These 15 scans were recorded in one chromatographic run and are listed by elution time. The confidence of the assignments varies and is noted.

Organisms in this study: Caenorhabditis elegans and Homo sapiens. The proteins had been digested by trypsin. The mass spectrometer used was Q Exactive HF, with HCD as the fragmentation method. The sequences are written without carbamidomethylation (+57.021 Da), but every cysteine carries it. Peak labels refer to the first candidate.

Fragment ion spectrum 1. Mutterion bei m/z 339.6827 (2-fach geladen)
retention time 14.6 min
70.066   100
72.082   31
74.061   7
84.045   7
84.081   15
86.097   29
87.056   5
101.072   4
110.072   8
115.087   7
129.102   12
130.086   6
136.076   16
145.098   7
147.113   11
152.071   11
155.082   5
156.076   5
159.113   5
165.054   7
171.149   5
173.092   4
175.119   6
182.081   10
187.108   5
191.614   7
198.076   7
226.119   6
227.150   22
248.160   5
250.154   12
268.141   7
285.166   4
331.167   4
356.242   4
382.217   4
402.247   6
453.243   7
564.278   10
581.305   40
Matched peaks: none
Call: no confident match

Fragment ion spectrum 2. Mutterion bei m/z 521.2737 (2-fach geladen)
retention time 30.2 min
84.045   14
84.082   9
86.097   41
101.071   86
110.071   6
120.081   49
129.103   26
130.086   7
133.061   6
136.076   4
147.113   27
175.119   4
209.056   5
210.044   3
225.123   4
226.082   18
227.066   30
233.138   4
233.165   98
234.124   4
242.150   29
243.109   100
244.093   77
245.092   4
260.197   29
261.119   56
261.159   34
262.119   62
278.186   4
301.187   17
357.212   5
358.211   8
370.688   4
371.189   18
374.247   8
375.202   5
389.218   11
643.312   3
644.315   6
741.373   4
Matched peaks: none
Call: unidentified

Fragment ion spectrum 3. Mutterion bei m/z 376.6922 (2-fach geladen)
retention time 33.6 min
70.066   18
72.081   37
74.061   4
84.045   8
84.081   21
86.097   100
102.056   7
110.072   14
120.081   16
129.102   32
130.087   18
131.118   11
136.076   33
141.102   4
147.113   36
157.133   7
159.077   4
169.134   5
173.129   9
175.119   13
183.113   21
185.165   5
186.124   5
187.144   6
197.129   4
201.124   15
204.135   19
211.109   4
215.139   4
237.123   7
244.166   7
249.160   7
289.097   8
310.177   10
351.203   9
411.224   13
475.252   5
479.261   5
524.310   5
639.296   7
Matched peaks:
mz,ion
147.113,y1
204.135,y2
351.203,y3
479.261,y5
639.296,y6
129.102,y1-H2O
130.087,y1-NH3
186.124,y2-H2O
289.097,int. CGA
84.081,imm(K-NH3)
86.097,imm(L/I)
120.081,imm(F)
Call: LCGAFGK
Certainty: probable, 90%
Also possible: n/a
Mods: only the fixed ones; Monoisotopic mass: 751.3687 Da; Mass error: +1.5 ppm; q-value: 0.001; Protein: FERM domain-containing protein (tln-1, G5EGK1)

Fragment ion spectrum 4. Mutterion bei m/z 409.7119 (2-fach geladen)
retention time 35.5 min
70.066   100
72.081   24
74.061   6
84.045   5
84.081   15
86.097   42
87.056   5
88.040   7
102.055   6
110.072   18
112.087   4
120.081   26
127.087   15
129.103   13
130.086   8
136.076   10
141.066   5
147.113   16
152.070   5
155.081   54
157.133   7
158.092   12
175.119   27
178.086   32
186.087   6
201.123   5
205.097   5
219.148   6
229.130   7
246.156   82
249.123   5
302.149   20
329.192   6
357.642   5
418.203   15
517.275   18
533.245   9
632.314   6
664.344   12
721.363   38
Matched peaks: none
Call: no confident match

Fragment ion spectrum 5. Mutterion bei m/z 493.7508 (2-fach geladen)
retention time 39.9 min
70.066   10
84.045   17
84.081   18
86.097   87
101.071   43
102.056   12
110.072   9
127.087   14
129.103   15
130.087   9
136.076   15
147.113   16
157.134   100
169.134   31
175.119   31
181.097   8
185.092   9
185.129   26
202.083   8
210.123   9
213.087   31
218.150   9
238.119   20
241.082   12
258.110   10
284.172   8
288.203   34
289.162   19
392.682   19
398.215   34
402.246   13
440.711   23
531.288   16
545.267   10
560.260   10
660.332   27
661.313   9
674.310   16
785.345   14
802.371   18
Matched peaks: none
Call: unknown

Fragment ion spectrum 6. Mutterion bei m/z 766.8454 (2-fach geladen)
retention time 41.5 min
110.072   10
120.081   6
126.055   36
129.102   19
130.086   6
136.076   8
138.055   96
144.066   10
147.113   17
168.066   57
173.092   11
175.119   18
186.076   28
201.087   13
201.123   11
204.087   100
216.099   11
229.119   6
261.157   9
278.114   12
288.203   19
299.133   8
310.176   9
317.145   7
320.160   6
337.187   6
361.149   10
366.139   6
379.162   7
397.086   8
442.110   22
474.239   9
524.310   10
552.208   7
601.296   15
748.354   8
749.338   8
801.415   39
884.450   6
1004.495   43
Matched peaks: none
Call: unassigned

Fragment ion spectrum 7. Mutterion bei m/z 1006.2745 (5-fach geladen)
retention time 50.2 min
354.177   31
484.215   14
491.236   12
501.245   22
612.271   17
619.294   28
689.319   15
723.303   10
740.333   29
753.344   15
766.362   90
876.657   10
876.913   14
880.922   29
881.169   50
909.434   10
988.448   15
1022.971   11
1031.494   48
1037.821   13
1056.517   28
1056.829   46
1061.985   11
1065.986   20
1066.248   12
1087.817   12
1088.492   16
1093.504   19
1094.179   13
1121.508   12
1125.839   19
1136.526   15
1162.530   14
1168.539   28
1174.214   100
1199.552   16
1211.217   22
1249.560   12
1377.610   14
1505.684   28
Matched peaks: none
Call: unknown

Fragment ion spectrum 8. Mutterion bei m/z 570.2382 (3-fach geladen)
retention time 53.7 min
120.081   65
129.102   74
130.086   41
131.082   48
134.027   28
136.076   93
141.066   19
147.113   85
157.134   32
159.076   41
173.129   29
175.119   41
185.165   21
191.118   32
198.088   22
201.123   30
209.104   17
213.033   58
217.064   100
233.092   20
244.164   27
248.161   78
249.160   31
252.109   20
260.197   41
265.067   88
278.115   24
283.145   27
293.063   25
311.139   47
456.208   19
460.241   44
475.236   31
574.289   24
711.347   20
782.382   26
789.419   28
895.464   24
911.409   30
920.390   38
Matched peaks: none
Call: not identified

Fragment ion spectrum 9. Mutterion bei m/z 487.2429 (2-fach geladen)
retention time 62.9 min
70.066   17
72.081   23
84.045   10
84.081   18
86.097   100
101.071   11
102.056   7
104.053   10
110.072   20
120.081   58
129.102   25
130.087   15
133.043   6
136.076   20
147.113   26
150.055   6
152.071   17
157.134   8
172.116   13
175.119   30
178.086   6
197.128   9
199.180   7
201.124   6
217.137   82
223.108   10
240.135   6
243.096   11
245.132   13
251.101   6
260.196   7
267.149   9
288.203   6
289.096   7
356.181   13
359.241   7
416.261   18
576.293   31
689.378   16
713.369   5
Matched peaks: none
Call: unidentified

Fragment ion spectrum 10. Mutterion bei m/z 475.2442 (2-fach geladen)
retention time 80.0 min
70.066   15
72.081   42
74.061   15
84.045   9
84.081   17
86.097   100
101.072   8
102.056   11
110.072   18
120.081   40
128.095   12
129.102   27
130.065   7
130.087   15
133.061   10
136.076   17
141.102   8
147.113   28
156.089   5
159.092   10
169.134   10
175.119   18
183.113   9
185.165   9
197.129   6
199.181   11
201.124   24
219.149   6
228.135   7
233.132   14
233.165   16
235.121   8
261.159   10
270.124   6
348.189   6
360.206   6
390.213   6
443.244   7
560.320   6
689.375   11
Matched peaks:
mz,ion
147.113,y1
390.213,y3
560.320,y5
689.375,y6
129.102,y1-H2O
130.087,y1-NH3
197.129,b2-CH4SO
233.132,a2
443.244,precursor-CH4SO++
228.135,int. GIG
84.045,imm(E-H2O)
84.081,imm(K-NH3)
86.097,imm(L/I)
102.056,imm(E)
159.092,imm(W)
Call: M[Oxidation]LEGIGWK
Certainty: possible, 60%
Also possible: anything else - possible, 40%

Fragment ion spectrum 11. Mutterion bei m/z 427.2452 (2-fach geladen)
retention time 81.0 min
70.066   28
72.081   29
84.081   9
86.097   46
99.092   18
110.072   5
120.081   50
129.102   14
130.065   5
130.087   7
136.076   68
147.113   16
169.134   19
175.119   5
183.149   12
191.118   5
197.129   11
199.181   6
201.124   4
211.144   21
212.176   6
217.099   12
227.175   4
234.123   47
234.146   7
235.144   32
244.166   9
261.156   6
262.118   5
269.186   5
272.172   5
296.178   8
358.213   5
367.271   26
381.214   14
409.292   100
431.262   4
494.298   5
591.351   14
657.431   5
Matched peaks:
mz,ion
147.113,y1
234.146,y2
381.214,y3
494.298,y4
591.351,y5
296.178,y5++
129.102,y1-H2O
130.087,y1-NH3
235.144,a2
183.149,int. PL-CO
211.144,int. PL
358.213,int. PLF
70.066,imm(P)
72.081,imm(V)
84.081,imm(K-NH3)
86.097,imm(L/I)
120.081,imm(F)
136.076,imm(Y)
Call: VYPLFSK
Certainty: probable, 90%
Also possible: n/a
Mods: none; Monoisotopic mass: 852.4745 Da; Mass error: +1.5 ppm; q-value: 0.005; Protein: CRAL-TRIO domain-containing protein (CELE_F20G2.3, Q93546)

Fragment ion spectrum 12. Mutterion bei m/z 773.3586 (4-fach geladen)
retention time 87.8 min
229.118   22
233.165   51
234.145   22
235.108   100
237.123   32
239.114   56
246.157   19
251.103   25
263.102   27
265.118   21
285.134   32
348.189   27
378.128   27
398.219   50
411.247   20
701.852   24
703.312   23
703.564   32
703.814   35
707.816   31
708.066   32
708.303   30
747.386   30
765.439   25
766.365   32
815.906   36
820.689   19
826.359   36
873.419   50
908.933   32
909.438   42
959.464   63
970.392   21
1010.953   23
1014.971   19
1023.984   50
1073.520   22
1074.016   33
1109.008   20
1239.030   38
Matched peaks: none
Call: unidentified

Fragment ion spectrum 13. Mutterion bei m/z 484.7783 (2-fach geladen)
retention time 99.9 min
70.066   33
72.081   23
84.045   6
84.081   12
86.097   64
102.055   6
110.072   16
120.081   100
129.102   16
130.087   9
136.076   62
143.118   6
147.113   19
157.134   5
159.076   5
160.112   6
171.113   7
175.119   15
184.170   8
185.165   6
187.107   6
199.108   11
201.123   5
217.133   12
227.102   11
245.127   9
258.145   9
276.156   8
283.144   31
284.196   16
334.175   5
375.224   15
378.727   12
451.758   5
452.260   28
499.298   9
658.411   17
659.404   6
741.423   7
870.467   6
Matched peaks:
mz,ion
147.113,y1
276.156,y2
375.224,y3
658.411,y6
129.102,y1-H2O
130.087,y1-NH3
258.145,y2-H2O
283.144,a2
143.118,int. GL-CO
171.113,int. GL
284.196,int. GLI
334.175,int. YGL
72.081,imm(V)
84.045,imm(E-H2O)
84.081,imm(K-NH3)
86.097,imm(L/I)
102.055,imm(E)
120.081,imm(F)
136.076,imm(Y)
Call: FYGLIVEK
Certainty: likely, 80%
Also possible: anything else - unlikely, 20%

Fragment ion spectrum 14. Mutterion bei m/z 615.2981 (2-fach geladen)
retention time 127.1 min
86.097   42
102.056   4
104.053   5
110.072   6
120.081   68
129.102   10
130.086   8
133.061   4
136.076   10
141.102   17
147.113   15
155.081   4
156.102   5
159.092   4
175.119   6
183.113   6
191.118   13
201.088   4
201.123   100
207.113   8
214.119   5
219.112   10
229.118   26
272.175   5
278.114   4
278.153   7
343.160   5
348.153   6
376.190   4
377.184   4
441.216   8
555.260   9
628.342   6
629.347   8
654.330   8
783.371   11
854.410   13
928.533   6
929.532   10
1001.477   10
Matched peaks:
mz,ion
147.113,y1
278.153,y2
441.216,y3
555.260,y4
654.330,y5
783.371,y6
854.410,y7
1001.477,y8
229.118,b2
376.190,b3
129.102,y1-H2O
130.086,y1-NH3
201.123,a2
191.118,int. FA-CO
201.088,int. AE
214.119,int. VN
219.112,int. FA
278.114,int. NY
343.160,int. EVN
348.153,int. FAE
377.184,int. VNY
86.097,imm(L/I)
102.056,imm(E)
104.053,imm(M)
120.081,imm(F)
136.076,imm(Y)
Call: DIFAEVNYMK
Certainty: confident, 98%
Also possible: n/a
Mods: none; Monoisotopic mass: 1228.5798 Da; Mass error: +1.5 ppm; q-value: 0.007; Protein: Cuticle collagen 1 (sqt-3, P08124)

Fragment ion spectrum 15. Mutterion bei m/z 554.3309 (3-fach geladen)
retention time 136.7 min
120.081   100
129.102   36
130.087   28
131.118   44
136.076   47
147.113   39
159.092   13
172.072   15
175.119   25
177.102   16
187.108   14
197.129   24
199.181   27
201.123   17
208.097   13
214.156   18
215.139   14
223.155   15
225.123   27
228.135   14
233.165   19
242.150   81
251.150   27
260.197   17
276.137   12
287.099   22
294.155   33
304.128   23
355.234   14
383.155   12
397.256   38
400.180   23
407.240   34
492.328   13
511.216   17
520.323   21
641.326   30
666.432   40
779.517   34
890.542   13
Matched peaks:
mz,ion
147.113,y1
260.197,y2
397.256,y3
666.432,y6
779.517,y7
242.150,b2
355.234,b3
641.326,b6
129.102,y1-H2O
130.087,y1-NH3
890.542,y8-NH3
225.123,b2-NH3
214.156,a2
287.099,int. NGD
294.155,int. GVH
400.180,int. INGD
407.240,int. IGVH
Call: LQINGDIQLIGVHIK
Certainty: confident, 99%
Also possible: n/a
Mods: none; Monoisotopic mass: 1659.9672 Da; Mass error: +2.2 ppm; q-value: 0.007; Protein: Galectin (C53D6.7, Q18813)